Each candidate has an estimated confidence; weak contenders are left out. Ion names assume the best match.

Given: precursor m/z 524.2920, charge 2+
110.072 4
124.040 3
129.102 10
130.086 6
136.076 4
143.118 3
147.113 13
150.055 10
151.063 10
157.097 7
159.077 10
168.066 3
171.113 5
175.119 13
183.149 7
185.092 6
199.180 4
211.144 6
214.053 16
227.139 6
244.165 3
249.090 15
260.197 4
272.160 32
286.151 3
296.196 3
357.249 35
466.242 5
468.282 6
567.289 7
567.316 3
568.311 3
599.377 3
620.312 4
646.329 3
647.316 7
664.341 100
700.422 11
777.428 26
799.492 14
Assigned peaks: 147.113 (y1+), 260.197 (y2+), 357.249 (y3+), 599.377 (y5+), 700.422 (y6+), 799.492 (y7+), 249.090 (b2+), 129.102 (y1-H2O+), 130.086 (y1-NH3+), 468.282 (y4-H2O+), 185.092 (b2-CH4SO+)
Best candidate: TM[Oxidation]VTLEPLK
Confidence: 99%
Mods: oxidation on M2
Theoretical neutral mass: 1046.5682 Da
Precursor error: +1.2 ppm
Matched intensity: 29%
Cleavages seen: 6 of 8
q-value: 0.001
Neutral mass: 1046.569 Da

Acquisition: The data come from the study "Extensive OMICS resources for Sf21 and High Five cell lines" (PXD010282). Species listed for the study: Spodoptera frugiperda and Trichoplusia ni. Conditions of this sample: strain: Sf21; material: cells; extract: tryptic peptides, high pH reversed-phase prefractionated; method: MaxQuant Andromeda peak list, HCD FTMS. Proteins were digested with trypsin. Note that fragments of known charge are reported as if singly charged.